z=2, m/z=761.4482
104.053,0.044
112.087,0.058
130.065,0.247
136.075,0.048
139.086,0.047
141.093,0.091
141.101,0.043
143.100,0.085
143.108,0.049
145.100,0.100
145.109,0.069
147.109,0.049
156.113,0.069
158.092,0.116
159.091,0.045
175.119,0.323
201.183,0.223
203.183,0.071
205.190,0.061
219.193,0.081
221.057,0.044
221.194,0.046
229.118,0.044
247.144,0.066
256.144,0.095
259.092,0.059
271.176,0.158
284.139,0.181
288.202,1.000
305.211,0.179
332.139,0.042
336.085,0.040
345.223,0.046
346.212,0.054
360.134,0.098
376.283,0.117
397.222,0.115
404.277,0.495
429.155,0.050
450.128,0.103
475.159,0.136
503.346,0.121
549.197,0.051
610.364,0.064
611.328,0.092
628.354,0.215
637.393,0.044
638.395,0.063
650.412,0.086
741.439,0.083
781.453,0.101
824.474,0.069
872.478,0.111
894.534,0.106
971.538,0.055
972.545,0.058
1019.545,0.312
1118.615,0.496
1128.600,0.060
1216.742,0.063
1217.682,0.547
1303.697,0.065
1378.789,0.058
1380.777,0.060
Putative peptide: [+304.2054]-VVFMLPWLGR (near certain, 99%)
Precursor error: -1.7 ppm; Stretches of unproven order: P6-W7, L8-G9
Peak annotations: 175.119: y1 +R; 345.223: y3 +LG; 628.354: y5 +PW; 741.439: y6 +L; 872.478: y7 +M; 1019.545: y8 +F; 1118.615: y9 +V; 404.277: b1 +[+304.2054]-V; 503.346: b2 +V; 650.412: b3 +F; 781.453: b4 +M; 894.534: b5 +L; 158.092: y1-17; 611.328: y5-17; 376.283: a1; 397.222: internal LPW; 104.053: immonium M; 112.087: immonium R-17; 159.091: immonium W; 305.211: intact tag

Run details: In terms of species, the sample is from Triticum aestivum. Near-isogenic wheat lines differing at the drought tolerance QTL qDSI.4B.1 on chromosome 4BS (tolerant versus susceptible isolines) were grown under well-watered or drought stress conditions, and flag leaves were sampled 7 days after anthesis. Leaf proteomes were compared by iTRAQ 8-plex labelling to find proteins behind the tolerance, with three biological replicates. Recorded for this sample: strain: near-isogenic line pair qDSI.4B.1-8; material: flag leaf; time: 7 days after anthesis; fraction: 8. Digestion enzyme: trypsin. What were the spectra measured on? Q Exactive HF.